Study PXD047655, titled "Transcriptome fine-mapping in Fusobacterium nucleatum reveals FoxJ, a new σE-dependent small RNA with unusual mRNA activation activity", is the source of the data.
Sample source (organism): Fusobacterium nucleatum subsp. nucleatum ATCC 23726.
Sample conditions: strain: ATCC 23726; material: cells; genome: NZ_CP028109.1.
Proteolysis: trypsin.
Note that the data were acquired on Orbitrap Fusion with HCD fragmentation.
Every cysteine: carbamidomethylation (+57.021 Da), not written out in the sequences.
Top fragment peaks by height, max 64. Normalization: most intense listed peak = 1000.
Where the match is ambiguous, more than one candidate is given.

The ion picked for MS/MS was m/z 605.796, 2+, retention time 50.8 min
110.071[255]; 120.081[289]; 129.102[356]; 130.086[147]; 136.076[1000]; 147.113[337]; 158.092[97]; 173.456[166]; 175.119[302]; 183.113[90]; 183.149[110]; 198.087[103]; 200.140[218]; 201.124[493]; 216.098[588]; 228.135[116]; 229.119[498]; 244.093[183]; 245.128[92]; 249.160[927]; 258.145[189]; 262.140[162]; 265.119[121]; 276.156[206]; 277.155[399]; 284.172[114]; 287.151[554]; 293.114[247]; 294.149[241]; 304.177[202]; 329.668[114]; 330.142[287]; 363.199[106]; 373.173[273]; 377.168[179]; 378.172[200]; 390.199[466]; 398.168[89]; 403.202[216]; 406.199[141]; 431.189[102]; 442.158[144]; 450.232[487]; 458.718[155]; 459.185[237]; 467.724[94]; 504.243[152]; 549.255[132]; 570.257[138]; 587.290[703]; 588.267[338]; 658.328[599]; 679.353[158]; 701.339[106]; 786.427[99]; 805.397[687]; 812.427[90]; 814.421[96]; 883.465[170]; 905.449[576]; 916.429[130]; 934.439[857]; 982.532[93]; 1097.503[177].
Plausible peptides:
#1 LYEFAHSTSR, 0.99
Monoisotopic mass: 1209.5778 Da | Bonds covered: 8 of 9 | Taxon: Fusobacterium nucleatum | Residues the ladder does not order: T8-S9
Peak labels: 110.071 = immonium H, 120.081 = immonium F, 136.076 = immonium Y, 158.092 = y1-NH3, 175.119 = y1, 245.128 = y2-NH3, 249.160 = a2, 265.119 = internal YE-CO, 277.155 = b2, 293.114 = internal YE, 294.149 = y5++, 329.668 = y6++, 363.199 = y3, 403.202 = y7++, 406.199 = b3, 450.232 = y4, 458.718 = y8-H2O++, 467.724 = y8++, 549.255 = y9++, 587.290 = y5, 658.328 = y6, 805.397 = y7, 916.429 = y8-H2O, 934.439 = y8, 1097.503 = y9